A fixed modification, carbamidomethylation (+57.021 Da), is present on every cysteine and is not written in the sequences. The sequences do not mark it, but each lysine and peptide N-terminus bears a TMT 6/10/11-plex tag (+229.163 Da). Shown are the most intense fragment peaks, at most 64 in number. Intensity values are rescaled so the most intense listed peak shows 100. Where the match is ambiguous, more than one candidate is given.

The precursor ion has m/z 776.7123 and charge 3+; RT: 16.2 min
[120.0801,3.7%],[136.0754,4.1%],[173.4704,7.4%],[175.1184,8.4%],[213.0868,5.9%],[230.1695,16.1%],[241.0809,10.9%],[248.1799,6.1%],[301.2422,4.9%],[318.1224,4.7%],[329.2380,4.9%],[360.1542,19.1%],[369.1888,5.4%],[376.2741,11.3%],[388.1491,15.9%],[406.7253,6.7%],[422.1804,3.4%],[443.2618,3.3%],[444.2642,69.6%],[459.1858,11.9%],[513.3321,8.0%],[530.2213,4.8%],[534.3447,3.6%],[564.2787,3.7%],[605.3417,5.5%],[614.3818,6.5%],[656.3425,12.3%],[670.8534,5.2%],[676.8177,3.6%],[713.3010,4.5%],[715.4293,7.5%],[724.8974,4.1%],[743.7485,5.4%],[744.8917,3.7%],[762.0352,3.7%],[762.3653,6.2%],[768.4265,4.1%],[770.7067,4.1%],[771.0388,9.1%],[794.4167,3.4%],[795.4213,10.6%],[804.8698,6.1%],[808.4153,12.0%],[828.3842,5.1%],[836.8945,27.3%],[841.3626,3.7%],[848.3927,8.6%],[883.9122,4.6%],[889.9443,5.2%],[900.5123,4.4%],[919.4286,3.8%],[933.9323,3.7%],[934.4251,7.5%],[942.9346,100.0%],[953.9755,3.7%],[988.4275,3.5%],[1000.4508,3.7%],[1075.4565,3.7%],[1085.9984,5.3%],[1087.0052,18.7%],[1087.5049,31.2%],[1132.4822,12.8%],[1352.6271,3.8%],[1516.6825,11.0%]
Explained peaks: imm. F 120.0801 | imm. Y 136.0754 | y1+ 175.1184 | DP internal 213.0868 | tag ion 230.1695 | a1+ 301.2422 | y2-NH3+ 318.1224 | b1+ 329.2380 | PDR internal 369.1888 | b5++ 406.7253 | y3+ 422.1804 | b2+ 444.2642 | b4+ 656.3425 | b11++ 670.8534 | y5+ 713.3010 | precursor-H2O+++ 770.7067 | precursor-NH3+++ 771.0388 | b5-NH3+ 795.4213 | b13++ 808.4153 | y14-NH3++ 828.3842 | y14++ 836.8945 | y6+ 841.3626 | b14++ 889.9443 | y16-H2O++ 933.9323 | y16-NH3++ 934.4251 | y16++ 942.9346 | b15++ 953.9755 | y7+ 988.4275 | y17++ 1000.4508 | y8+ 1075.4565 | y9+ 1132.4822 | y13+ 1516.6825
ID: VDPDRPTSVGSFQYQSCR
Confidence in the match: confident
Modified residues: only the fixed ones
Calculated monoisotopic mass: 2327.1167 Da
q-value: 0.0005
From protein: WSC domain-containing protein (CTHT_0009010, G0S074)
Location: 336-353
Species: Chaetomium thermophilum
Observed mass: 2327.115 Da
Stretches of unproven order: P3-D4, P6-V9, S16-C17

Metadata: In terms of species, the sample is from Thermochaetoides thermophila. Recorded for this sample: strain: CGMCC 3.17990; material: mycelium; medium: CCM medium; time: 3 days growth; temperature: 30, 50 and 55 °C mixed in one TMT set; fraction: 5. The protein sample was treated with trypsin for digestion. Spectra were recorded on Q Exactive Plus using HCD fragmentation.